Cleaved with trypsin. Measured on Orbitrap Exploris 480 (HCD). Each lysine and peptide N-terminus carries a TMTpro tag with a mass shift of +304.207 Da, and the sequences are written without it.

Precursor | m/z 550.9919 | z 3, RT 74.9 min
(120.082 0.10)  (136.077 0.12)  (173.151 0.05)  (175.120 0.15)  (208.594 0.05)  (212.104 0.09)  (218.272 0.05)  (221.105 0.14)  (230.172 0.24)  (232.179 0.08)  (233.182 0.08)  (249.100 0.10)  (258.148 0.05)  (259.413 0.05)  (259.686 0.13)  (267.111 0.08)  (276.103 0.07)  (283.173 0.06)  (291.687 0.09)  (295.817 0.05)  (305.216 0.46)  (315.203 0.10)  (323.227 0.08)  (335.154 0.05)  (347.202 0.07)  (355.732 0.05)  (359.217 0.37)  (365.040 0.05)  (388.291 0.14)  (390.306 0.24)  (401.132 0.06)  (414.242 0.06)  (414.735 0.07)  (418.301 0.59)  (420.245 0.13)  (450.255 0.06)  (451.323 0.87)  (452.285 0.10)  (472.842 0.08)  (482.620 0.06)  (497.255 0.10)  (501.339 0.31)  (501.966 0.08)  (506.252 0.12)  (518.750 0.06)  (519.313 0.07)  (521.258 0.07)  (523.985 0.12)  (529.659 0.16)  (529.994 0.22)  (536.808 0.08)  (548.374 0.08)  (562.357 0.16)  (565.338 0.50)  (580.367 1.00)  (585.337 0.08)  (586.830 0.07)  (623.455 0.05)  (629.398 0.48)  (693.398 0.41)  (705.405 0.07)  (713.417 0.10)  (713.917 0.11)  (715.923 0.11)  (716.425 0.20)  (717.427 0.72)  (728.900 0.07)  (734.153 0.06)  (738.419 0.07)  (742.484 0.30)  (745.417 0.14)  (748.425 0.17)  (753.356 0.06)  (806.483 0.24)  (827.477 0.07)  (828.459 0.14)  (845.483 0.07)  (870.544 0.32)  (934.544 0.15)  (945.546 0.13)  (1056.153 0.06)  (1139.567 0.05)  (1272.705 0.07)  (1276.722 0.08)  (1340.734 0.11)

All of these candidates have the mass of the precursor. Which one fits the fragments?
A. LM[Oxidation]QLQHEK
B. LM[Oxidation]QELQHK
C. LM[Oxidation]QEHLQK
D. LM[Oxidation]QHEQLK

A: LM[Oxidation]QLQHEK. Matched fragment ions of the b and y series: 10 for A, 5 for B, 4 for C and 4 for D.

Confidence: 99%
Annotated peaks:
int(HE-H2O): 249.100
int(HE): 267.111
int(M[Oxidation]Q): 276.103
intact tag: 305.216
y3++: 359.217
a1: 390.306
y4-H2O++: 414.242
y4-NH3++: 414.735
b1: 418.301
y1: 451.323
b2-CH4SO: 501.339
p-CH4SO+++: 529.659
p-CH4SO+++ M+1: 529.994
y2-H2O: 562.357
b2: 565.338
y2: 580.367
b3-CH4SO: 629.398
b3: 693.398
y3: 717.427
b4-CH4SO: 742.484
b4: 806.483
y4-H2O: 827.477
y4-NH3: 828.459
y4: 845.483
b5-CH4SO: 870.544
b5: 934.544